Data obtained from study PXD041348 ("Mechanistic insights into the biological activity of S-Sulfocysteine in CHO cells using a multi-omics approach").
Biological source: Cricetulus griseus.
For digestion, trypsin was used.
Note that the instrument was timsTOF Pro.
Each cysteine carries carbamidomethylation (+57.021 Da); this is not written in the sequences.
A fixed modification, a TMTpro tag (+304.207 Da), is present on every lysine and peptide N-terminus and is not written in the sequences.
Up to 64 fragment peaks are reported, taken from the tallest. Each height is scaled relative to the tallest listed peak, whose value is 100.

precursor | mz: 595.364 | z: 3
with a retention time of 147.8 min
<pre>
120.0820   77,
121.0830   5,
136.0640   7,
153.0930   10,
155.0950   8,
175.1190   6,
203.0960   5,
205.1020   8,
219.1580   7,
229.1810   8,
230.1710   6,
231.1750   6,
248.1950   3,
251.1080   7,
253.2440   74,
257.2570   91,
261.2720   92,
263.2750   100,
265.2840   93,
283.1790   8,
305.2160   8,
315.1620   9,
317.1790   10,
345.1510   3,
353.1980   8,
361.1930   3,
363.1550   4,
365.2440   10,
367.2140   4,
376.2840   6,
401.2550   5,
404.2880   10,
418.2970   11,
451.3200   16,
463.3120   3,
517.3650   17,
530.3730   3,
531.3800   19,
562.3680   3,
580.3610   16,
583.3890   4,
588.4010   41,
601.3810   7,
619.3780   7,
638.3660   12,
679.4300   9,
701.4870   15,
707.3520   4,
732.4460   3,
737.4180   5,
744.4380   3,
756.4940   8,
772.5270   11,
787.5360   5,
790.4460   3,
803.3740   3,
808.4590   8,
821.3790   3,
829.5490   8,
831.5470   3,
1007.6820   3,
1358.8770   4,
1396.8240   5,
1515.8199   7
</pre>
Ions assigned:
  120.0820 imm(F)
  305.2160 cleaved tag
  376.2840 a1
  404.2880 b1
  451.3200 y1
  517.3650 b2
  580.3610 y2
  588.4010 b3
  679.4300 y3
  701.4870 b4
  772.5270 b5
  808.4590 y4
  829.5490 b6
Likeliest peptide: VLALAGFEVEK
Estimated probability: 99%
Elemental formula: C71[13C]14H140N14[15N]4O22
Backbone bonds with an ion: 10 of 10
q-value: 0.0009
Precursor neutral mass: 1783.070 Da